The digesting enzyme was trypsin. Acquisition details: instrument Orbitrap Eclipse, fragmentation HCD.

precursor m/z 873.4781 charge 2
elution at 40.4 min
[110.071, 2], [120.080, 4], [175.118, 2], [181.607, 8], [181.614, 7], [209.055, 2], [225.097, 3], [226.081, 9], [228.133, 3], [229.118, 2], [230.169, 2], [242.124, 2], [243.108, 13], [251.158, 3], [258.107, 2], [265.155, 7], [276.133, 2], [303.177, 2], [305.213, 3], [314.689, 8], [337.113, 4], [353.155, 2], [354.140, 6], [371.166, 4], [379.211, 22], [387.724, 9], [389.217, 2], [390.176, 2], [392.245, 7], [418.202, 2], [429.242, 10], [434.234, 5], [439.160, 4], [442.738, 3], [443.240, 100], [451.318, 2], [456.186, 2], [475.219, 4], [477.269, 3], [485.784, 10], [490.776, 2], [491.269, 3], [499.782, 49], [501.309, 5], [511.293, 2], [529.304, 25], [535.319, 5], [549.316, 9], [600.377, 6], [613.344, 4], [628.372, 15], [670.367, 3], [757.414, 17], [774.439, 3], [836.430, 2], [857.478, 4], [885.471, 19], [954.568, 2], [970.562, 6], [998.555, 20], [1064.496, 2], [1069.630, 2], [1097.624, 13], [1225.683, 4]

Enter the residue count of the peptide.
Number of residues: 12.

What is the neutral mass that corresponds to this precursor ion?
1744.942 Da, found by subtracting 1.00728 from the m/z and multiplying the difference by 2.

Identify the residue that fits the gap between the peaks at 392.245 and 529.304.
A residue mass of 137.059, that of histidine (H), matches the observed gap of 137.059.

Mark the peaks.
b1 at 392.245, b2 at 529.304, b3 at 628.372, b4 at 757.414, b5 at 885.471, b6 at 998.555, b6²⁺ at 499.782, b7 at 1097.624, b7²⁺ at 549.316, b8 at 1225.683, b8²⁺ at 613.344, b9²⁺ at 670.367, y3-H2O at 389.217, b2-H2O at 511.293, b6-H2O²⁺ at 490.776, b6-NH3²⁺ at 491.269, a2 at 501.309, a3 at 600.377, a5 at 857.478, a6 at 970.562, a7 at 1069.630, int(VQ) at 228.133, int(VE) at 229.118, int(QN) at 243.108, int(EQ) at 258.107, int(QF) at 276.133, int(QNQ) at 371.166, int(NQF) at 390.176, imm(H) at 110.071, imm(F) at 120.080, whole tag at 305.213

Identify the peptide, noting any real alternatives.
[TMTpro]-SHVEQLVQNQFI (confidence 99%)

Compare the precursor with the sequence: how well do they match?
Theory gives m/z 873.4789; the error is then -0.9 ppm.